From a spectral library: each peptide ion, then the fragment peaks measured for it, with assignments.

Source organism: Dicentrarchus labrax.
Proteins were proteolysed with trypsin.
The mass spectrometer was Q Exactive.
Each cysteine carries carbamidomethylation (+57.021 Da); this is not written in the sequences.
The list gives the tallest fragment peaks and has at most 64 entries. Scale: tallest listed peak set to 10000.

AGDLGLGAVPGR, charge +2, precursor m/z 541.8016
84.04	1793
84.08	1722
86.10	10000 (imm(L/I))
92.49	452
101.07	743 (a2)
102.06	3242
110.07	1085
120.08	3657
129.07	1548 (b2)
129.10	2474
130.09	1017
136.08	1138
143.12	695 (internal LG-CO)
147.11	2042
155.12	641
157.10	1384
169.13	1711 (internal VP-CO)
171.11	1016 (internal LG)
172.11	657
173.09	502
173.13	1103
175.12	1694 (y1)
183.11	4817
185.09	925
197.13	795 (internal VP)
199.07	566
200.14	2152
201.12	4707 (internal DL-CO)
207.11	584
211.11	1302
217.14	720
228.13	651 (internal GLG)
229.12	1199 (internal DL)
240.13	576
244.09	5928 (b3)
262.12	759
280.13	465
286.14	782 (internal GDL)
294.18	2214
301.11	810
312.15	607
312.17	1385 (y3-NH3)
325.15	745
329.19	3630 (y3)
344.14	462
368.19	452
369.18	518
386.20	732 (a5)
397.24	453
409.21	764
414.20	1252 (b5)
428.26	1742 (y4)
499.30	1586 (y5)
524.24	1755
556.28	470
556.32	8423 (y6)
638.32	513
657.40	798
669.40	2035 (y7)
724.35	1076
726.43	5762 (y8)
835.38	506
853.39	701
855.50	1005
ID confidence: 99%

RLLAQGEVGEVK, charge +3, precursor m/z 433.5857
92.49	2864
93.91	1317
98.98	2156
99.10	1318
101.07	3921 (imm(Q))
102.06	3193 (imm(E))
104.50	1575
104.71	1494
110.07	2086
120.01	1265
120.08	1422
129.10	4209 (y1-H2O)
134.34	1339
135.96	1660
136.08	1469
147.11	2216 (y1)
154.05	1589
166.64	1537
173.13	3345
175.12	2397
177.11	1466
183.11	2498
200.14	4263
246.18	3418 (y2)
286.14	3347 (internal GEV)
383.28	5801 (b3)
388.17	1709
426.32	2891 (a4)
442.74	2102
454.31	10000 (b4)
471.34	5605
531.31	5688 (y5)
537.27	2314
582.37	2157 (b5)
600.31	2405
638.32	5781
646.22	1949
664.31	2269
717.38	3425 (y7)
829.40	1749
911.43	1635
1013.72	1609
1083.67	1754
1321.82	1899
ID confidence: 99%

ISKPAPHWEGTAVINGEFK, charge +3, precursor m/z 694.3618
147.11	3276 (y1)
155.08	1199
157.06	1062
159.09	2830 (imm(W))
166.06	1685
169.10	2859
171.11	1758
173.13	2505 (a2)
175.12	2037
198.12	2007
201.12	2015 (b2)
202.08	1318
207.12	1289
216.13	10000
226.12	1998
228.13	1018
234.14	1168
235.12	5234
243.11	1420
268.17	1256
270.11	1492
276.17	1428 (y2-H2O)
294.18	4751 (y2)
301.11	1226 (internal NGE)
305.18	1313
311.21	2240 (b3-H2O)
339.17	1129
339.20	1965
356.19	1740
393.22	1091
403.21	1819 (internal PAPH)
424.29	1069
480.24	1189 (y4)
531.30	1201
594.29	3828 (y5)
610.27	2996
675.37	1718
707.37	2683 (y6)
718.33	1805 (internal PAPHWE)
731.42	1567 (b7)
746.41	2469
757.34	3345
764.39	1536
791.40	2891
792.89	3730 (y14^2+)
806.44	1808 (y7)
812.43	1288
845.48	2388
865.44	2256
872.48	1167
876.94	2695 (y16^2+)
886.39	2191
904.49	1864
936.48	4329
947.43	989
984.50	1089 (y18^2+)
1032.55	1533
1035.55	3857 (y10)
1046.48	2310
1049.56	1412
1072.45	2129
1164.59	2976 (y11)
1187.47	1689
1350.67	4497 (y12)
ID confidence: 90%